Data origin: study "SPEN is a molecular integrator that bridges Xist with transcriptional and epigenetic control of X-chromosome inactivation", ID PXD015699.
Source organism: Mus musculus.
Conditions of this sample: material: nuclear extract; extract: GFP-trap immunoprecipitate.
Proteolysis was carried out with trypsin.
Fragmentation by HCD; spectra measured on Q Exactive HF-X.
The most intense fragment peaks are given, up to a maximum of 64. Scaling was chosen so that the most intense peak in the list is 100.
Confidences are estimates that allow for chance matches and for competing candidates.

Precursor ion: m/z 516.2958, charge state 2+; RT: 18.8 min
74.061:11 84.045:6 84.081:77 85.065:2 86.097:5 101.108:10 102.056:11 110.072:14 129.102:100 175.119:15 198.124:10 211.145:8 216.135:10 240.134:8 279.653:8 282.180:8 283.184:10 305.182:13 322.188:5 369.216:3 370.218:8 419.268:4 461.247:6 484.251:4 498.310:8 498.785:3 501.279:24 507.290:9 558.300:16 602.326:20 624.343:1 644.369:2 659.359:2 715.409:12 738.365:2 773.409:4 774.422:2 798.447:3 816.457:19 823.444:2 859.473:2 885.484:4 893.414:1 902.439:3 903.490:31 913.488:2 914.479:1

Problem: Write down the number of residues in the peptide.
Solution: A total of 9 residues.

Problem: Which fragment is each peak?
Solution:
  175.119 y1 +R
  501.279 y4 +PTQ
  602.326 y5 +T
  715.409 y6 +L
  816.457 y7 +T
  903.490 y8 +S
  216.135 b2 +KS
  484.251 y4-NH3
  798.447 y7-H2O
  885.484 y8-H2O
  198.124 b2-H2O
  101.108 a1
  507.290 prec-H2O++
  74.061 Imm-T
  84.045 Imm-Q-NH3
  84.081 Imm-K-NH3
  86.097 Imm-L/I

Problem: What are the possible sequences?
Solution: KSTLTPTQR, probability 99%

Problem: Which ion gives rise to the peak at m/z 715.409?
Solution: At m/z 715.409: y6, corresponding to the last 6 residues (LTPTQR), charge 1+.